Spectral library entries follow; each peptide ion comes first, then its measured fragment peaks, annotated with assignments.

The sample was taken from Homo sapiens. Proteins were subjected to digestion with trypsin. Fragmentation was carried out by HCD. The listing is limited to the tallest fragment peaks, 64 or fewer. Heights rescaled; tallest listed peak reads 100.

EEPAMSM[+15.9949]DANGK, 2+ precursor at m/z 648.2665
BEGIN PEAKS
	102.055 = 3.3% a1
	106.980 = 1.8%
	114.150 = 2.0%
	124.483 = 1.8%
	125.641 = 1.7%
	128.201 = 1.9%
	129.102 = 3.9% y1-H2O
	130.085 = 1.9% y1-NH3
	141.101 = 8.8% PA-CO internal
	147.112 = 4.0% y1
	169.096 = 19.9% PA internal
	177.371 = 1.9%
	190.219 = 1.8%
	195.075 = 3.3%
	204.134 = 6.2% y2
	213.086 = 3.9%
	231.096 = 18.9% a2
	241.080 = 7.0% b2-H2O
	253.877 = 1.8%
	259.091 = 10.8% b2
	259.124 = 1.8%
	300.138 = 2.6% PAM internal
	316.128 = 2.6%
	318.174 = 6.1% y3
	338.134 = 8.0% b3-H2O
	363.435 = 1.7%
	389.213 = 5.0% y4
	409.169 = 7.8% b4-H2O
	414.271 = 5.2%
	417.864 = 1.8%
	427.181 = 2.0% b4
	435.169 = 2.6%
	470.694 = 2.4% y9^2+
	476.691 = 1.8%
	479.057 = 2.1%
	487.220 = 14.6% y10-CH4SO^2+
	504.240 = 3.2% y5
	510.214 = 3.9% y10-H2O^2+
	510.706 = 3.2% y10-NH3^2+
	519.220 = 100.0% y10^2+
	566.231 = 1.8%
	610.388 = 2.0%
	615.809 = 11.1%
	651.275 = 2.8% y6
	674.307 = 4.3% y7-CH4SO
	698.352 = 2.0%
	722.304 = 5.6%
	738.305 = 23.4% y7
	772.237 = 1.8%
	778.085 = 2.3%
	805.347 = 5.8% y8-CH4SO
	814.826 = 2.0%
	869.346 = 27.1% y8
	870.364 = 2.5%
	876.398 = 4.7%
	940.384 = 21.5% y9
	956.385 = 2.2%
	973.435 = 10.6% y10-CH4SO
	1018.509 = 2.8%
	1037.431 = 29.0% y10
	1038.417 = 3.8%
	1102.527 = 2.3%
	1218.674 = 3.1%
	1247.556 = 1.8%
END PEAKS
Certainty: 98%

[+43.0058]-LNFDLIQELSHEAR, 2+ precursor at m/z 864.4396
BEGIN PEAKS
	120.081 = 18.1% immonium F
	122.212 = 3.5%
	123.753 = 3.3%
	129.102 = 38.4% a1
	157.097 = 37.1% b1
	175.119 = 10.7% y1
	200.139 = 5.3%
	228.134 = 36.5%
	229.118 = 6.9% DL internal
	234.123 = 14.1% NF-CO internal
	234.462 = 3.4%
	246.156 = 35.8% y2
	262.118 = 25.6% NF internal
	263.103 = 5.6% FD internal
	271.140 = 54.8% b2
	330.182 = 7.6%
	354.141 = 4.6% SHE internal
	375.199 = 16.4% y3
	376.187 = 11.2% FDL internal
	377.145 = 39.4% NFD internal
	401.184 = 5.3% b3-NH3
	405.050 = 3.4%
	418.208 = 13.0% b3
	462.418 = 3.4%
	473.203 = 14.1%
	476.236 = 5.8% y8-H2O^2+
	476.728 = 3.6% y8-NH3^2+
	490.230 = 29.3% NFDL internal
	491.058 = 4.7%
	499.184 = 6.0%
	508.570 = 3.9%
	512.257 = 18.4% y4
	516.210 = 11.0% b4-NH3
	533.235 = 33.3% b4
	534.641 = 3.4%
	591.242 = 3.4%
	599.289 = 32.8% y5
	603.312 = 6.2%
	605.118 = 3.5%
	630.294 = 4.8%
	646.320 = 11.0% b5
	703.947 = 3.3%
	712.373 = 38.2% y6
	823.411 = 5.2% y7-H2O
	841.416 = 47.4% y7
	912.413 = 3.3%
	915.286 = 5.0%
	934.443 = 5.3%
	951.464 = 14.4% y8-H2O
	952.449 = 26.0% y8-NH3
	969.474 = 100.0% y8
	1014.076 = 3.6%
	1015.780 = 3.6%
	1047.519 = 5.4%
	1064.551 = 5.6% y9-H2O
	1065.538 = 6.7% y9-NH3
	1082.557 = 57.5% y9
	1195.642 = 29.7% y10
	1310.666 = 40.6% y11
	1374.133 = 3.5%
	1457.737 = 15.2% y12
	1571.791 = 6.4% y13
	1586.475 = 3.3%
	1704.369 = 3.6%
END PEAKS
Certainty: 99%

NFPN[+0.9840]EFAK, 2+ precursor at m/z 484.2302
BEGIN PEAKS
	120.081 = 13.7% immonium F
	130.065 = 3.8%
	147.113 = 2.2% y1
	172.076 = 1.3%
	175.087 = 4.6%
	213.088 = 1.1% PN[+0.9840] internal
	217.098 = 9.9%
	218.150 = 1.5% y2
	234.124 = 72.5% a2
	235.107 = 6.6%
	262.119 = 15.7% b2
	297.125 = 2.1%
	342.131 = 2.7% PN[+0.9840]E internal
	344.669 = 1.3% y6-H2O^2+
	353.183 = 6.7%
	353.675 = 19.1% y6^2+
	365.219 = 2.9% y3
	427.209 = 3.5% y7^2+
	454.715 = 1.1%
	458.199 = 1.0%
	467.203 = 5.3%
	476.250 = 1.1% y4-H2O
	489.199 = 3.5% FPN[+0.9840]E internal
	494.263 = 5.4% y4
	560.234 = 3.0% PN[+0.9840]EFA internal
	608.300 = 1.6%
	609.289 = 7.7% y5
	688.332 = 2.6% y6-H2O
	705.358 = 15.5%
	706.342 = 100.0% y6
	863.397 = 4.5%
END PEAKS
Certainty: 99%